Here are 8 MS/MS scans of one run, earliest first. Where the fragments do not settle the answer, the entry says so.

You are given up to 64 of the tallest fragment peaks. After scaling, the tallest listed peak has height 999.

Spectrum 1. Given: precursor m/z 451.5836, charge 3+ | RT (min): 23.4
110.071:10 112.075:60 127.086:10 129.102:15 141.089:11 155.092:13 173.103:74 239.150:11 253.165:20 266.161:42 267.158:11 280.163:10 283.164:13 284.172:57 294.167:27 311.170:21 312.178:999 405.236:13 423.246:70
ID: unassigned

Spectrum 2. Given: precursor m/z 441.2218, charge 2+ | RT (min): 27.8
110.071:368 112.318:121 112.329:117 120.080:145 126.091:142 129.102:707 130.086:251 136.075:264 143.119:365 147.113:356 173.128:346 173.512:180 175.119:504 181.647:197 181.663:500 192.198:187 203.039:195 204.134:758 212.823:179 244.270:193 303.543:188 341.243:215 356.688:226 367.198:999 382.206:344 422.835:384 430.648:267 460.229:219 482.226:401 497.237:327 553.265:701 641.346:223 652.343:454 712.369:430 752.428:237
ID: unassigned

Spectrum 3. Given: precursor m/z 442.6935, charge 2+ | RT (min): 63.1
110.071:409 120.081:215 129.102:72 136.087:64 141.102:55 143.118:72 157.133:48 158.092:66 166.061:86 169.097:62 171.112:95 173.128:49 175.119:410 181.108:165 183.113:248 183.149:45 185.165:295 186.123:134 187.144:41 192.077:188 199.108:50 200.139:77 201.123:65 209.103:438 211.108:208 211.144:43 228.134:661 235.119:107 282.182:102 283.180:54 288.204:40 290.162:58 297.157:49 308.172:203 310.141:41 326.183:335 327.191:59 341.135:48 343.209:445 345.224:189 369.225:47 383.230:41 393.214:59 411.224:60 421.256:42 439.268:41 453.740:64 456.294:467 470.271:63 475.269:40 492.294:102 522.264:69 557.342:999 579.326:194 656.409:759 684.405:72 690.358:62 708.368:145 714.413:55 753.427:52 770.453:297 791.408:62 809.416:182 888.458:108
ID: unidentified
Several fragments fit a peptide of similar m/z: LVAHPTESFGLR, 3+, precursor 442.91. Ions: 175.119 y1, 288.204 y2, 345.224 y3, 421.256 b4, 492.294 y4, 579.326 y5, 708.368 y6, 809.416 y7

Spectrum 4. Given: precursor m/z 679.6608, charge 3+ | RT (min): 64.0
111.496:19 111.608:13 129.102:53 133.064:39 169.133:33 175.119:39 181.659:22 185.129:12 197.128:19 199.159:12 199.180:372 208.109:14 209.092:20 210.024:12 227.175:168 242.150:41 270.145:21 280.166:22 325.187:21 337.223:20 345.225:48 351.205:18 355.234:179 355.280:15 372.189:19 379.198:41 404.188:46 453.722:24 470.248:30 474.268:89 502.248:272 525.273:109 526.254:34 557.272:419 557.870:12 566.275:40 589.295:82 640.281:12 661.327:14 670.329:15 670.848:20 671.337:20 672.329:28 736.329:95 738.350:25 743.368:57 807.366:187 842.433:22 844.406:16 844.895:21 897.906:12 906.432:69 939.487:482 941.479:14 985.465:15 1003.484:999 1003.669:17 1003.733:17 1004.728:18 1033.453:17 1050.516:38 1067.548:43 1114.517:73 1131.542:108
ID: not identified
Several fragments fit a peptide of similar m/z: LIQPVAM(ox)DEGLR, 2+, precursor 679.36. Ions: 175.119 y1, 227.175 b2, 345.225 y3, 355.234 b3, 474.268 y4, 589.295 y5, 736.329 y6, 807.366 y7, 906.432 y8, 1003.484 y9, 1131.542 y10

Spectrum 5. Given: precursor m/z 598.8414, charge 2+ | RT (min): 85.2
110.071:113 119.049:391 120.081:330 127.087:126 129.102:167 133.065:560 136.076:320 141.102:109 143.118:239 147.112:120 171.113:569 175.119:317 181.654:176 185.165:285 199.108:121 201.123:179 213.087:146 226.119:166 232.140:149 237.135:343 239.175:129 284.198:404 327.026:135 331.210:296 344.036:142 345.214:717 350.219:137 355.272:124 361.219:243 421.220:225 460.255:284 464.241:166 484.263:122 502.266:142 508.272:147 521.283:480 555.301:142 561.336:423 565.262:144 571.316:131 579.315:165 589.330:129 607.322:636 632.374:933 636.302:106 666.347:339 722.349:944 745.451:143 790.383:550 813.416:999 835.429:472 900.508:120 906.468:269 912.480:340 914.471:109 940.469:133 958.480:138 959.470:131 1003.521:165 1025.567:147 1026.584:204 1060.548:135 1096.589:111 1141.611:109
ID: unidentified
Several fragments fit a peptide of similar m/z: VHIGNPDGPALDFEVGR, 3+, precursor 598.30. Ions: 175.119 y1, 232.140 y2, 237.135 b2, 331.210 y3, 350.219 b3, 521.283 b5, 607.322 y5, 722.349 y6, 790.383 b8, 835.429 y7, 906.468 y8, 958.480 b10, 1003.521 y9, 1060.548 y10

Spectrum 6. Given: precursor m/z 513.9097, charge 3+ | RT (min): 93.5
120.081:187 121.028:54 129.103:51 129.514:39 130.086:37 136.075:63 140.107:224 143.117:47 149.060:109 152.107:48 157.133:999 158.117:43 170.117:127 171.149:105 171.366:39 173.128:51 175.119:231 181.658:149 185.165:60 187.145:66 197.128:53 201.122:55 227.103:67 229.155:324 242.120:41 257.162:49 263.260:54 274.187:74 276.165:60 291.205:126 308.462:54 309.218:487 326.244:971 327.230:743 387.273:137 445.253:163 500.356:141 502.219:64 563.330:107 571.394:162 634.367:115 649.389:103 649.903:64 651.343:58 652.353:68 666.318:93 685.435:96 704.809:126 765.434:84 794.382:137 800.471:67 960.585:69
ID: unassigned

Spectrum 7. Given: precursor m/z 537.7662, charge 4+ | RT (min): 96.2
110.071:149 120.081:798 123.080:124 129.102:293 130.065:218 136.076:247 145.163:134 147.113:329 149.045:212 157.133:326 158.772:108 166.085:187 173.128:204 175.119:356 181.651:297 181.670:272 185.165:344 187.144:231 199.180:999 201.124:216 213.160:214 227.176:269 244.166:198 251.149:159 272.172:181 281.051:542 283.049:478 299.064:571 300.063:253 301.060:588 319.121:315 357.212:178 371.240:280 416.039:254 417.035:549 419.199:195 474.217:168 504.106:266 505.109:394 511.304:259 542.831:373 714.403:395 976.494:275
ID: no confident match

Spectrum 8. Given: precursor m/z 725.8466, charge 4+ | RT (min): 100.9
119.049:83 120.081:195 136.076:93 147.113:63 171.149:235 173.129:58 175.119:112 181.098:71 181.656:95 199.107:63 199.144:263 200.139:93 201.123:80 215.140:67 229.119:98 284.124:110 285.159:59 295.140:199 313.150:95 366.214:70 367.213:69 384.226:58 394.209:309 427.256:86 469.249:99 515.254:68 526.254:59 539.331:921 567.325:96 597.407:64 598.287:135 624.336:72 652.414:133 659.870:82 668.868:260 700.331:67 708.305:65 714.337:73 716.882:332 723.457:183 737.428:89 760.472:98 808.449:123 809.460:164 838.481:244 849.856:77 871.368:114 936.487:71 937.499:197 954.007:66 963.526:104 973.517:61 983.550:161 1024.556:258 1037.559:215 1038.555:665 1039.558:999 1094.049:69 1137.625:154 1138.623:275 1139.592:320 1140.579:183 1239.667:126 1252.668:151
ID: unidentified
Several fragments fit a peptide of similar m/z: VVLDWDALPPVAR, 2+, precursor 725.91. Ions: 175.119 y1, 199.144 b2, 427.256 b4, 539.331 y5, 652.414 y6, 838.481 y8, 1024.556 y9, 1139.592 y10, 1252.668 y11

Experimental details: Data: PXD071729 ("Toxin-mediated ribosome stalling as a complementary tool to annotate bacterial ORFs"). Taxonomy: Mycobacterium tuberculosis H37Rv. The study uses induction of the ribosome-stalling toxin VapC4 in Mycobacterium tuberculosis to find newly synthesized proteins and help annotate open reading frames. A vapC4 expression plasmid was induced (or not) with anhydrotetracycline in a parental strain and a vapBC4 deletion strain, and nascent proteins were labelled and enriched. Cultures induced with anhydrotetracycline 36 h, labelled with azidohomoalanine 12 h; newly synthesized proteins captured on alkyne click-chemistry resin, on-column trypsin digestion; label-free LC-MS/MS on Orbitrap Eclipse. Digestion enzyme: trypsin. Instrument = Orbitrap Eclipse.